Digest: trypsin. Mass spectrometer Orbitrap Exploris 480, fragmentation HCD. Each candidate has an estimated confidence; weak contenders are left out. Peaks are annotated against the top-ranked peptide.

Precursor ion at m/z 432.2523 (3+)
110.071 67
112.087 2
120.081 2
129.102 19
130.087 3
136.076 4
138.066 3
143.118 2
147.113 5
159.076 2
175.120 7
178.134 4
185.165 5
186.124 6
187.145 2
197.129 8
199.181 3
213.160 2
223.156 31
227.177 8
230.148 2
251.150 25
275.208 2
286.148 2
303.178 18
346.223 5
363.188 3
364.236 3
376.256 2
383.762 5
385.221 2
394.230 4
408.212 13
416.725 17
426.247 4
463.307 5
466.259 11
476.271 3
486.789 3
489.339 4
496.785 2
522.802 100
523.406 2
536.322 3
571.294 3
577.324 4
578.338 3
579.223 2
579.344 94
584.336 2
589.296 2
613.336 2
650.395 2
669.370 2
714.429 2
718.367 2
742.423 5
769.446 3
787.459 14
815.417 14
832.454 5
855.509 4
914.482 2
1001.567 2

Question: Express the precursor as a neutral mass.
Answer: The m/z less the proton mass (1.00728), all multiplied by 3, is 1293.735 Da.

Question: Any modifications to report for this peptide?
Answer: Negative.

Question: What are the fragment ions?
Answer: y1 at 175.120, y2 at 303.178, y6 at 832.454, y6++ at 416.725, y7++ at 466.259, y8++ at 522.802, y9++ at 579.344, b2 at 251.150, b3 at 364.236, b4 at 463.307, b8++ at 496.785, y2-NH3 at 286.148, y4-NH3 at 571.294, y5-NH3 at 718.367, y6-NH3 at 815.417, y6-NH3++ at 408.212, y7-NH3 at 914.482, b3-H2O at 346.223, a2 at 223.156, parent-H2O+++ at 426.247, int. LV-CO at 185.165, int. VP at 197.129, int. LL-CO at 199.181, int. LV at 213.160, int. LL at 227.177, H immonium at 110.071, R-NH3 immonium at 112.087, F immonium at 120.081

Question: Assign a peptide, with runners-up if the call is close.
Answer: HLLVPFREQR [99%]

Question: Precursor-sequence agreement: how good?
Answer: From the calculated m/z, 432.2508, an error of +3.5 ppm follows.